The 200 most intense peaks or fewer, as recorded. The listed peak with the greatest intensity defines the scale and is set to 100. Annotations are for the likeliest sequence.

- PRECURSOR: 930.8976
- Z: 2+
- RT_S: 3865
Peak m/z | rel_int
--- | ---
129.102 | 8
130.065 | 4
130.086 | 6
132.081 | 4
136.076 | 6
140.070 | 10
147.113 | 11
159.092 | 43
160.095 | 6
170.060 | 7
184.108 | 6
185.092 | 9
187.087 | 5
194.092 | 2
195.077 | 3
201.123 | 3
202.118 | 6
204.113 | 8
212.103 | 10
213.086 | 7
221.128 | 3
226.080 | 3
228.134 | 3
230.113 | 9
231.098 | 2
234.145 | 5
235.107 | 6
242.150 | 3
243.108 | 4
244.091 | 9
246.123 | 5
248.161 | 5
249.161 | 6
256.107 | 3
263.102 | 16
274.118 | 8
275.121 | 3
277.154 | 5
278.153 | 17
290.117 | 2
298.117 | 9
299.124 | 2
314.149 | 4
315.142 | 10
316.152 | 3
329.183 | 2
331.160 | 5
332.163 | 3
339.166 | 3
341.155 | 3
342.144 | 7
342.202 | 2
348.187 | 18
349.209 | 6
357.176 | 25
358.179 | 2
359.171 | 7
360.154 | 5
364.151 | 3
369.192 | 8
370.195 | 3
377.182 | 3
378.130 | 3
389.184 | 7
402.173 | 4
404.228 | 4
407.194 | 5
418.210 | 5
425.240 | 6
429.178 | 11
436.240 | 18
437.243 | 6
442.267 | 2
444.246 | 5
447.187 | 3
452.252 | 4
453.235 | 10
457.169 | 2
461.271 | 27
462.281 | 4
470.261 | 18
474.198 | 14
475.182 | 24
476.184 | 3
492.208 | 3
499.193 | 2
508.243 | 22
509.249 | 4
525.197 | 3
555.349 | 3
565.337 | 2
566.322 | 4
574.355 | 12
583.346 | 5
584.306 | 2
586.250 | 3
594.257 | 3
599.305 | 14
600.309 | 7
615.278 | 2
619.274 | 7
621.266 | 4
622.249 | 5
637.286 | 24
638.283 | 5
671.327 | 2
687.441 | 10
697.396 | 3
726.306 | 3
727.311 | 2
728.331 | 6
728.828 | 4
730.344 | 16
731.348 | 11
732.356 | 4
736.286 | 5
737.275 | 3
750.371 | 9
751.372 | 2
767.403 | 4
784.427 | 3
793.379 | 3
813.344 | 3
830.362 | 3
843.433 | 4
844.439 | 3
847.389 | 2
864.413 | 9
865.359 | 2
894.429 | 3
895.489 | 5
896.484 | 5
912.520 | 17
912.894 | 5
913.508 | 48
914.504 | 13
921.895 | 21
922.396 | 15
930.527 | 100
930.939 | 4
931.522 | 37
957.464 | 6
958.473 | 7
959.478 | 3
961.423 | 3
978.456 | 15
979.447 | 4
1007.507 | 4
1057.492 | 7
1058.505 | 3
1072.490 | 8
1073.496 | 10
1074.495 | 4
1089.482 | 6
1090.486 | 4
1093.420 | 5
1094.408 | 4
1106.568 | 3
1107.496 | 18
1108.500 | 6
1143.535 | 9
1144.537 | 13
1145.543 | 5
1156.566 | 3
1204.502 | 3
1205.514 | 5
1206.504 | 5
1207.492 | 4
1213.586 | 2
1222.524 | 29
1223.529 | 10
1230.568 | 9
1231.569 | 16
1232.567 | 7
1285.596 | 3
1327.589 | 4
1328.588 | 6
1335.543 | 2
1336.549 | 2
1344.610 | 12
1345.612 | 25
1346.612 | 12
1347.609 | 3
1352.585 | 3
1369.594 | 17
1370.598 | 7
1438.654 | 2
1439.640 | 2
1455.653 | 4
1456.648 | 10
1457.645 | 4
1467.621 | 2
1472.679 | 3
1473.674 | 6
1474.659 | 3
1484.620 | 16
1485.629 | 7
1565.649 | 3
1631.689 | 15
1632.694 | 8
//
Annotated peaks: y10 1222.524; internal NIE 357.176; y5 637.286; b4-NH3 475.182; y4 508.243; p-H2O 2+ 921.895; y9 1107.496; y11 1369.594; y2 278.153; y12 1484.620; y13 1631.689; p-H2O 2+ iso1 922.396; y8 978.456; b4-H2O 474.198; y1 147.113; y10 iso1 1223.529; b2-H2O 212.103; y7 864.413; y6 750.371; b2 230.113; y1-H2O 129.102; y13 iso1 1632.694; y11 iso1 1370.598; b2-NH3 213.086; y3-H2O 389.184; y12 iso1 1485.629; b3-H2O 359.171; y5-H2O 619.274; y9 iso1 1108.500; y1-NH3 130.086; a2 202.118; y9-H2O 1089.482; y3 407.194; b6-H2O 736.286; b9-H2O 1093.420; b3-NH3 360.154; y5 iso1 638.283; b5-NH3 622.249; y9-H2O iso1 1090.486; b5-H2O 621.266; b10-NH3 1207.492; b9-NH3 1094.408; y4 iso1 509.249; internal NIE-H2O 339.166; y8-NH3 961.423; b6-NH3 737.275; b13-H2O 1565.649; internal TFD 364.151; internal DFD 378.130; internal FDFD 525.197; b4 492.208; b4-NH3 iso1 476.184; b3 377.182; y6 iso1 751.372; b11-H2O iso1 1336.549; b11-H2O 1335.543; internal NIE iso1 358.179; y7-NH3 847.389
Proposed sequence: QTFDFDENNIETEMK - high
Mods: none
Calculated monoisotopic mass: 1859.7884 Da
Error: -4.1 ppm
Matched intensity: 33%
Backbone bonds with an ion: 13 of 14
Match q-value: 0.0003
Source protein: Outer membrane protein beta-barrel domain-containing protein (PBR_0862, D8E0N5)
Probable second peptide in the scan: ISWQNSADNIMYSTTK, charge 2, m/z 929.93; its peaks: b2 201.123; y2 248.161; y3 349.209; y4 436.240; y5 599.305; y6 730.344; y7 843.433; y8 957.464; y10 1143.535; y11 1230.568; y12 1344.610

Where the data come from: Material from Segatella baroniae B14 was analysed. Digested with trypsin. Recorded with HCD fragmentation (instrument: Q Exactive HF).